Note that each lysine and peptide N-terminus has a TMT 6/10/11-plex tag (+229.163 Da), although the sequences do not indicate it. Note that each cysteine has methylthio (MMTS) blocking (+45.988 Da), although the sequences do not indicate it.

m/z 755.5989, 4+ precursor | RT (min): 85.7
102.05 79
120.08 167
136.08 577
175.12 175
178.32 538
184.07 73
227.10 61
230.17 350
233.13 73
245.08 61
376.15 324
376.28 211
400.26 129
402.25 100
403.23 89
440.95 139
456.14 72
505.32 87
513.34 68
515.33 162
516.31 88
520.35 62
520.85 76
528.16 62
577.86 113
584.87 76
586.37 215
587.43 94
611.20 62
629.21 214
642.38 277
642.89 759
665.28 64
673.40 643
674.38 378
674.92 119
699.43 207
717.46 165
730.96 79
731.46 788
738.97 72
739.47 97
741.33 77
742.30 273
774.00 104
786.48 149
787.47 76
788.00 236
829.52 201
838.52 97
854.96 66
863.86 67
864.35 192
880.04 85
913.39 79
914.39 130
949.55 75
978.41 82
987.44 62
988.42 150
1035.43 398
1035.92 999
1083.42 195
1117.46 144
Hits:
- CCTLPEDQ[Deamidated]RLPCVEDYLSAILNR [75%]
- CCTLPEDQRLPCVEDYLSAILNR at M+1 [15%]
Deamidation and a 13C precursor both add about 1 Da.
From protein: Albumin (Alb, P07724)
Residues: 461-483
Organism: Mus musculus
Interpreted peaks for the leading candidate: 102.05 -> immonium E; 136.08 -> immonium Y; 175.12 -> y1; 230.17 -> whole tag; 402.25 -> y3; 515.33 -> y4; 528.16 -> b2; 586.37 -> y5; 611.20 -> b3-H2O; 629.21 -> b3; 673.40 -> y6; 741.33 -> b10(2+); 742.30 -> b4; 786.48 -> y7; 864.35 -> b12(2+); 949.55 -> y8; 978.41 -> b14(2+); 1035.92 -> b15(2+); 1083.42 -> b7; 1117.46 -> b16(2+)

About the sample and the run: Taxon: Mus musculus. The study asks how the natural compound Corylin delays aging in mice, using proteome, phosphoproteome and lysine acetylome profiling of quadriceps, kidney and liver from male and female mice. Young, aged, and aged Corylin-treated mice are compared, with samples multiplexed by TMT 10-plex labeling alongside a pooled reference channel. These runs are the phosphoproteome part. Sample conditions: strain: C57BL/6J; material: quadriceps muscle; extract: TiO2 phosphopeptide enrichment (acetyl-lysine flow-through); sex: male; mixed groups: young, aged, aged + Corylin, pooled reference. For digestion, trypsin was used. Note that the instrument was Orbitrap Fusion Lumos.